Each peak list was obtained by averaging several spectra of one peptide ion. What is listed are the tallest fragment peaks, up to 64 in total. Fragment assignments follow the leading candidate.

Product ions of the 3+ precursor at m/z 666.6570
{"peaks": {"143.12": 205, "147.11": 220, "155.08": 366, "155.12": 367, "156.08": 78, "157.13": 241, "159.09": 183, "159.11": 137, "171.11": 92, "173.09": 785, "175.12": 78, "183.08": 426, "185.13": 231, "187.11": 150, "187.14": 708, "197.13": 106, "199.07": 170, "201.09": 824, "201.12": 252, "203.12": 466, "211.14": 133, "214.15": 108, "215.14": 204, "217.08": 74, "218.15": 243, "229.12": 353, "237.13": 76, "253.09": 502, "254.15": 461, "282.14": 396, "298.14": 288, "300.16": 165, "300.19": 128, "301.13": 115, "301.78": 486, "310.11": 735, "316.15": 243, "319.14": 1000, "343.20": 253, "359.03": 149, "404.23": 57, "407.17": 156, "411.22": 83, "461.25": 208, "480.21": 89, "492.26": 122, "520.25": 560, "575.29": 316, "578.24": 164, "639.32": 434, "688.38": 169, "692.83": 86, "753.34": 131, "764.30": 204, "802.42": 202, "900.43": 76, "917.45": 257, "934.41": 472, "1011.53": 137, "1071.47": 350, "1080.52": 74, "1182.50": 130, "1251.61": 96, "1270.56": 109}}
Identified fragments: 187.14: a2+, 575.29: y5+, 917.45: y8+, 343.20: b3+, 201.12: y2-NH3+, 218.15: y2+, 147.11: y1+, 461.25: y4+, 215.14: b2+, 802.42: y7+, 159.09: imm W, 688.38: y6+, 197.13: b2-H2O+, 1080.52: y9+, 404.23: y3+
Call: TLQLSSSSNYDNLNGWAK 0.99
Modifications: none; Intensity explained: 20%; Bonds covered: 11 of 17; Protein: Cell division protein DamX (damX, P11557); Protein's organism: Escherichia coli; Residues whose order the peaks leave open: T1-L2, L4-N9

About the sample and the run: Source species: Escherichia coli. Ions fragmented via HCD.